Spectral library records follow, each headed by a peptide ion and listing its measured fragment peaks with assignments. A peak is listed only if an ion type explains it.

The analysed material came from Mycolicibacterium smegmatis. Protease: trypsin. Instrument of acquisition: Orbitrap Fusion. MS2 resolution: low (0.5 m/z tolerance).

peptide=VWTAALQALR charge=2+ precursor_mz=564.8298
159.07 41 imm. W
175.11 48 y1
258.14 30 a2
286.12 32 b2
342.19 16 y3-17
359.26 17 y3
600.35 16 y5
671.37 42 y6
742.45 36 y7
843.46 100 y8
844.65 23 y8 13C
Estimated confidence: very strong, 98%